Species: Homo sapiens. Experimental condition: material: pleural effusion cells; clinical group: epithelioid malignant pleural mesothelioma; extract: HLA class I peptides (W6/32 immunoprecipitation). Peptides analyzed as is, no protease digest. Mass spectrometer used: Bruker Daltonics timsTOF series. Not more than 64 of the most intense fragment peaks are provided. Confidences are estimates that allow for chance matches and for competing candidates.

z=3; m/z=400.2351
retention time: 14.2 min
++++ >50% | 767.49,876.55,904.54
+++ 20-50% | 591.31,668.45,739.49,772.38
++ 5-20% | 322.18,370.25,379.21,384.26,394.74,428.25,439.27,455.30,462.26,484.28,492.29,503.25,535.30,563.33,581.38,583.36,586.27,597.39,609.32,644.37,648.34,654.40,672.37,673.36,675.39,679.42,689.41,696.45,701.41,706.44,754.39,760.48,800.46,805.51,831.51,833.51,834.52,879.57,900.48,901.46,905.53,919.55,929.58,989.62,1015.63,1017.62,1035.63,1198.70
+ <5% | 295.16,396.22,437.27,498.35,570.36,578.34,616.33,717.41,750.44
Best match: AVRKAGIAHLY 80% or AVRKAGLAHLY 20%
Explained peaks (first sequence):
295.16	y2
322.18	int(IAH)
370.25	int(KAGI)
379.21	int(GIAH)
384.26	int(VRK)
455.30	b4
503.25	y4
583.36	b6
616.33	y5
668.45	a7
673.36	y6
679.42	b7-NH3
696.45	b7
739.49	a8
750.44	b8-NH3
767.49	b8
876.55	a9
904.54	b9
905.53	b9 isotope
989.62	a10
1017.62	b10
1198.70	precursor